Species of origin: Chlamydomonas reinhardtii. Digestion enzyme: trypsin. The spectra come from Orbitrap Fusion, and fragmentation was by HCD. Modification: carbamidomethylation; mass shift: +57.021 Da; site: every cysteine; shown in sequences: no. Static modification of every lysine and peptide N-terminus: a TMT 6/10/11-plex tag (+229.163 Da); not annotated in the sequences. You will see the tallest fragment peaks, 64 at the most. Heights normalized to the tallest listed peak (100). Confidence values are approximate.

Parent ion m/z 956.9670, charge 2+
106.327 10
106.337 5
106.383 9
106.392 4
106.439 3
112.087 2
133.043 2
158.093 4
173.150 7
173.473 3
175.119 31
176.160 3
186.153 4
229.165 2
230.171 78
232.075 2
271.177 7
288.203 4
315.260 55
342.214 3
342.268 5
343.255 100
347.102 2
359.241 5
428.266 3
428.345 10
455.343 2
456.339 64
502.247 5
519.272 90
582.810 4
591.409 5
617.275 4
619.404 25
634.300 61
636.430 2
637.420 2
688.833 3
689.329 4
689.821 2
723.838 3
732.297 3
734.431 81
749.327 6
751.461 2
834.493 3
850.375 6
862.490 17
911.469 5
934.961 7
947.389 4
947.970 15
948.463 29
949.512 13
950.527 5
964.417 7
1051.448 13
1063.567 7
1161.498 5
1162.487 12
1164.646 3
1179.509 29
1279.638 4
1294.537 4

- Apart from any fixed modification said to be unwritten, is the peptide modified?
  No, none to report.

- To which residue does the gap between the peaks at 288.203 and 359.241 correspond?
  The spacing comes out at 71.038. That corresponds to alanine (A), residue mass 71.037.

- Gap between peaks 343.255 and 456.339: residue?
  The interval measures 113.084 and matches leucine or isoleucine (L/I), residue mass 113.084.

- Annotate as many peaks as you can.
  112.087,imm. R-NH3
133.043,imm. C(cam)
158.093,y1-NH3+
175.119,y1+
230.171,cleaved tag
232.075,internal CA
271.177,y2-NH3+
288.203,y2+
315.260,a1+
342.214,y3-NH3+
343.255,b1+
347.102,internal DCA
359.241,y3+
428.345,a2+
456.339,b2+
502.247,y4-NH3+
519.272,y4+
591.409,a3+
617.275,y5-NH3+
619.404,b3+
634.300,y5+
732.297,y6-NH3+
734.431,b4+
749.327,y6+
834.493,a5+
850.375,y7+
862.490,b5+
947.389,y8-NH3+
947.970,prec-H2O++
948.463,prec-NH3++
964.417,y8+
1051.448,y9+
1063.567,b7+
1161.498,y10-H2O+
1162.487,y10-NH3+
1179.509,y10+
1279.638,b9+
1294.537,y11+

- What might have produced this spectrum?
  IIYDQSNTDDCALR, firm, 99%

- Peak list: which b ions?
  b1, b2, b3, b4, b5, b7 and b9.

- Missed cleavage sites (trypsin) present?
  The peptide contains none.

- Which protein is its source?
  Uncharacterized protein (CHLRE_17g712900v5, A8JDF0), residues 91 to 104.